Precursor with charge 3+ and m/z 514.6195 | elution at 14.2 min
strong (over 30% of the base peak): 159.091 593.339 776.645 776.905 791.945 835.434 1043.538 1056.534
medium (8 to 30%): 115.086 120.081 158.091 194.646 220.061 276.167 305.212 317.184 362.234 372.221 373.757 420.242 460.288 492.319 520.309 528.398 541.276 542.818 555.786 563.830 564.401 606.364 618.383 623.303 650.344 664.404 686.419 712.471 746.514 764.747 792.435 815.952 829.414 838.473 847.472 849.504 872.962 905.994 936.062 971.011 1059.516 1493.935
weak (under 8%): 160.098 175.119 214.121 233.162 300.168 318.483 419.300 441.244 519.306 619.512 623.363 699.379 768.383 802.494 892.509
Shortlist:
1. [TMTpro]-DVMWIGFLTR: confident
Modified residues: a TMTpro tag on the N-terminus | Theoretical neutral mass: 1540.8397 Da | Intensity explained: 18% | Backbone bonds with an ion: 6 of 9 | Order not fixed by the main ion series: W4-I5, G6-L8
Interpreted peaks: 120.081 (imm(F)), 158.091 (y1-NH3), 159.091 (imm(W)), 175.119 (y1), 276.167 (y2), 305.212 (cleaved tag), 372.221 (y3-NH3), 420.242 (b1), 519.306 (b2), 593.339 (y5), 650.344 (b3), 892.509 (y7)

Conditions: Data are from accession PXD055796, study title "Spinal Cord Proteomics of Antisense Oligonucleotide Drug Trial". The material is from Homo sapiens. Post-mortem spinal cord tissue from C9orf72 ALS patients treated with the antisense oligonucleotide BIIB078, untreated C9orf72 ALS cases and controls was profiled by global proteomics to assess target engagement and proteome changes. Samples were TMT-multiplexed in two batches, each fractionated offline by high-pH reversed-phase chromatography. Conditions of this sample: run type: fraction series; material: spinal cord tissue; extract: high-pH reversed-phase peptide fraction; fraction: 28. The digestion used trypsin. The instrument was Orbitrap Astral, and the fragmentation method was HCD.